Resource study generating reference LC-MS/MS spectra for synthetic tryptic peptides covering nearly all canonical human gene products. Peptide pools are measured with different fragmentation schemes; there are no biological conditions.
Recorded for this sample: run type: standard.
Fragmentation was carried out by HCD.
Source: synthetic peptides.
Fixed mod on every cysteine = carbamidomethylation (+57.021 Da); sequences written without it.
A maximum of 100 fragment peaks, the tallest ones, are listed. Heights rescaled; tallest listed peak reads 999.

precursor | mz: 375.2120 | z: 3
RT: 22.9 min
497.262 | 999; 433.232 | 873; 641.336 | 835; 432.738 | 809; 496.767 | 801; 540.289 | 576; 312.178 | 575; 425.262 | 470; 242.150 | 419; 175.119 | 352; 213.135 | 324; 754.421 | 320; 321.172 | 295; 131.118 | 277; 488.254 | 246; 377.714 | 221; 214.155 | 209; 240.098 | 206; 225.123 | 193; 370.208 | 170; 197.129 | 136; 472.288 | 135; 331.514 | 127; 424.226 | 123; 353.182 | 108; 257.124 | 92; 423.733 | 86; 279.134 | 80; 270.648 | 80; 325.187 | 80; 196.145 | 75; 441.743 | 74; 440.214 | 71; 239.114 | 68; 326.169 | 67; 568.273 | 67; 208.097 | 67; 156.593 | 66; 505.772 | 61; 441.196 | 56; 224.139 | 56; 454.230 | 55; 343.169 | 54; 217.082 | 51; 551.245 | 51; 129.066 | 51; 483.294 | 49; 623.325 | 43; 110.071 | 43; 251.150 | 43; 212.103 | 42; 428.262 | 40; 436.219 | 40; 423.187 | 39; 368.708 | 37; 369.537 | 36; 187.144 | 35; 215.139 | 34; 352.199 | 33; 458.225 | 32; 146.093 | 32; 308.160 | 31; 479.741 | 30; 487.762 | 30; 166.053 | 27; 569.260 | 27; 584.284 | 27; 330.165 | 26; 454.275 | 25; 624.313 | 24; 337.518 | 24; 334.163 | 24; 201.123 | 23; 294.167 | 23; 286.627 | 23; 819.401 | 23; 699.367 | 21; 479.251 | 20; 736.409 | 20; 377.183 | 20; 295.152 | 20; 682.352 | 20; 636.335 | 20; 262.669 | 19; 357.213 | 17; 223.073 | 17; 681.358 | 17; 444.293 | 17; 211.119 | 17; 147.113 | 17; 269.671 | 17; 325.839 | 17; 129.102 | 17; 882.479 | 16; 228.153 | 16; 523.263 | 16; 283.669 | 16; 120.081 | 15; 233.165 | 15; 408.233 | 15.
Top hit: IQQLTDIHR
Est. probability: 0.99
PTMs: none; Precursor error: -0.3 ppm; Share of listed intensity explained: 78%; Bond coverage: 8 of 8; Order not fixed by the main ion series: none
Annotated peaks: Imm-H 110.07 | y2++ 156.59 | y1 175.12 | int(LT-CO) 187.14 | int(LT-H2O) 197.13 | y3++ 213.14 | a2 214.16 | int(LT) 215.14 | int(TD) 217.08 | b2-H2O 224.14 | b2-NH3 225.12 | b2 242.15 | int(IH) 251.15 | int(QQ) 257.12 | y4++ 270.65 | y2-H2O 294.17 | y2-NH3 295.15 | y2 312.18 | y5++ 321.17 | int(LTD) 330.17 | y8+++ 337.52 | b3-H2O 352.20 | b3-NH3 353.18 | y6-H2O++ 368.71 | precursor-NH3+++ 369.54 | b3 370.21 | y6++ 377.71 | y3-NH3 408.23 | y3 425.26 | y7-H2O++ 432.74 | y7-NH3++ 433.23 | y7++ 441.74 | int(QLTD) 458.23 | b4 483.29 | y8-H2O++ 496.77 | y8-NH3++ 497.26 | y8++ 505.77 | y4-NH3 523.26 | y4 540.29 | y5-H2O 623.33 | y5-NH3 624.31 | y5 641.34 | b6-H2O 681.36 | b6 699.37 | y6-H2O 736.41 | y6 754.42 | y7 882.48